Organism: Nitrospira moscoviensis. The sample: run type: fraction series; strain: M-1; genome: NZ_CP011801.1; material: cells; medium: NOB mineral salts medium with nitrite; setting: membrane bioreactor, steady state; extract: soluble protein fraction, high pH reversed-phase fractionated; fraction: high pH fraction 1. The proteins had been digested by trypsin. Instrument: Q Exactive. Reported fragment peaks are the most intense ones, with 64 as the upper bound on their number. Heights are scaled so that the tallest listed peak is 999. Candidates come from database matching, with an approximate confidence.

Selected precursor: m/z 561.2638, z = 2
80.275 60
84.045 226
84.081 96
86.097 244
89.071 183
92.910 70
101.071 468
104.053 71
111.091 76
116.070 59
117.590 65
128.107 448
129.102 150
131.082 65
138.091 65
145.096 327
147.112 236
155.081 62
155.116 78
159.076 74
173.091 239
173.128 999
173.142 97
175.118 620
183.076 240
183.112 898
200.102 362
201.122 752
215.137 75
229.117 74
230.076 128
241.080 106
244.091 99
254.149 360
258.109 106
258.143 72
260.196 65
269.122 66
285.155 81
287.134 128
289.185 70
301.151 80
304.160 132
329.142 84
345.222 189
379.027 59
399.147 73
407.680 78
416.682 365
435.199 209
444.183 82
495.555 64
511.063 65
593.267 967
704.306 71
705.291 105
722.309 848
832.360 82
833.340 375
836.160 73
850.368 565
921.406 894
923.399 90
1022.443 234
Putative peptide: VTAQEGTMER (prob. 99%)
Formula: C44H76N14O18S
Share of listed intensity explained: 73%
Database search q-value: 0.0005
Protein match: PilZ domain-containing protein (NITMOv2_0417, A0A0K2G7C0)
Location: 16-25
Observed mass: 1120.513 Da
Stretches of unproven order: G6-T7
What each peak is:
80.275 60 ?
84.045 226 immonium E-18
84.081 96 ?
86.097 244 ?
89.071 183 ?
92.910 70 ?
101.071 468 immonium Q
104.053 71 immonium M
111.091 76 ?
116.070 59 ?
117.590 65 ?
128.107 448 ?
129.102 150 ?
131.082 65 int GT-28
138.091 65 ?
145.096 327 int TA-28
147.112 236 ?
155.081 62 int TA-18
155.116 78 ?
159.076 74 int GT
173.091 239 int TA
173.128 999 a2
173.142 97 ?
175.118 620 y1
183.076 240 ?
183.112 898 b2-18
200.102 362 int AQ
201.122 752 b2
215.137 75 ?
229.117 74 ?
230.076 128 ?
241.080 106 ?
244.091 99 ?
254.149 360 b3-18
258.109 106 int QE
258.143 72 ?
260.196 65 ?
269.122 66 ?
285.155 81 ?
287.134 128 y2-17
289.185 70 ?
301.151 80 int TAQ
304.160 132 y2
329.142 84 int AQE
345.222 189 ?
379.027 59 ?
399.147 73 ?
407.680 78 ?
416.682 365 y7-18^2+
435.199 209 y3
444.183 82 ?
495.555 64 ?
511.063 65 ?
593.267 967 y5
704.306 71 y6-18
705.291 105 ?
722.309 848 y6
832.360 82 y7-18
833.340 375 y7-17
836.160 73 ?
850.368 565 y7
921.406 894 y8
923.399 90 ?
1022.443 234 y9